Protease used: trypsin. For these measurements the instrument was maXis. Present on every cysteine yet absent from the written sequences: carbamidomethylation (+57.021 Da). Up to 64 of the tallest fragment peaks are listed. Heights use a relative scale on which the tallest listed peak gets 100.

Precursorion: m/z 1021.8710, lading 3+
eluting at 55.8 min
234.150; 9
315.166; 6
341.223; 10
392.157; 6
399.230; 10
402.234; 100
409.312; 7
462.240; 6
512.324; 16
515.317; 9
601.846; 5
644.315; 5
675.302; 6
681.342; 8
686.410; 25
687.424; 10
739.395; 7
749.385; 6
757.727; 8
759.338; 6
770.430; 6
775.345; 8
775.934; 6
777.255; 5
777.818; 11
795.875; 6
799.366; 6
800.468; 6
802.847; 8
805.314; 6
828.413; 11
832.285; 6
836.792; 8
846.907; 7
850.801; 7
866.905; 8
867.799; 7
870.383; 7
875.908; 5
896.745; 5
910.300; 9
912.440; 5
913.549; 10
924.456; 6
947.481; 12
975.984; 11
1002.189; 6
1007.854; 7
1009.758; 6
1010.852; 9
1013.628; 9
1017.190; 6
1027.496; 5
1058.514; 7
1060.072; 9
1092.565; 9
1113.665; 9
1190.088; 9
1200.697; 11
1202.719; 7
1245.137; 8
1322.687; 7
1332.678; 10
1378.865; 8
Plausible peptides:
1) QVLSSETTTLNNANNYLSTVNIK[Carbamyl]IPASK - about even
What each peak is: 402.234 is y4; 515.317 is y5; 686.410 is y6; 913.549 is y8; 1113.665 is y10; 1200.697 is y11; 341.223 is b3; 644.315 is b6; 947.481 is b9; 828.413 is b8-H2O; 1322.687 is b24-H2O 2+; 315.166 is TVN internal; 392.157 is NNY internal; 512.324 is NIK[Carbamyl]I internal